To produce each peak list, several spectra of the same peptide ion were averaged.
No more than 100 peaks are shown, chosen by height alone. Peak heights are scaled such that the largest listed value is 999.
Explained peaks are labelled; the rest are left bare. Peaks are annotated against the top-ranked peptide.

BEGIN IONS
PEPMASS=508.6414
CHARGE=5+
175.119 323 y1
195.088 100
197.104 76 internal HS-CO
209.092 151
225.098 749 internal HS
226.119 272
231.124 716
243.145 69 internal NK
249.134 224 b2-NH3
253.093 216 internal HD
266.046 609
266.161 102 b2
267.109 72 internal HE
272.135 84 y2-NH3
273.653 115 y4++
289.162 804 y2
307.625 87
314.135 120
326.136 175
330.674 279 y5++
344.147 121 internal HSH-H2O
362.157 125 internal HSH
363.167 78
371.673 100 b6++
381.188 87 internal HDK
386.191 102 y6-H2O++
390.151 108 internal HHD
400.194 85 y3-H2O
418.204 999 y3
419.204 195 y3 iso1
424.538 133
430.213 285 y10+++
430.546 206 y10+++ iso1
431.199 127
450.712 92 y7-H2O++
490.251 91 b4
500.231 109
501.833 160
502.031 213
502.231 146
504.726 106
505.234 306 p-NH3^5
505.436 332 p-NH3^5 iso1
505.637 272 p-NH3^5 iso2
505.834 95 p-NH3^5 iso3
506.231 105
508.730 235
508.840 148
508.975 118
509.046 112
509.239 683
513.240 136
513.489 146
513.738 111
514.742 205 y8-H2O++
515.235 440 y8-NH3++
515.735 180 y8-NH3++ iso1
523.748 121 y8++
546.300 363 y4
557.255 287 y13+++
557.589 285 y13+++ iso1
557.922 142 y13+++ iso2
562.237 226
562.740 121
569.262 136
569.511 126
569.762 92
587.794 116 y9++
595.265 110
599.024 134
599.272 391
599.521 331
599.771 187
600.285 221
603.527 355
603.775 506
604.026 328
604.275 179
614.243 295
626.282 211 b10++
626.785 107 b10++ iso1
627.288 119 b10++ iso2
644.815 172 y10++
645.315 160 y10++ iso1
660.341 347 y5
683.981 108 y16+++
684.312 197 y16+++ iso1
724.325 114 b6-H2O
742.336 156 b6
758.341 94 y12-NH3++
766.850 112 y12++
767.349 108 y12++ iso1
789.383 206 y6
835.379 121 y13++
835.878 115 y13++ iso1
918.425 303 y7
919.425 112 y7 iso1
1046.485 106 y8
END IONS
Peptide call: KHSHHDKHEDNKQEENKENR
Reliability: 99%
Monoisotopic mass: 2538.1708 Da
Intensity explained: 57%
Source protein: Filaggrin (FLG, P20930)
Position in protein: 103-122
Protein's organism: Homo sapiens
Order not fixed by the main ion series: K1-H2, S3-H4, H5-D6, E9-D10

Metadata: Sample origin: Homo sapiens. For these spectra the fragmentation method was HCD.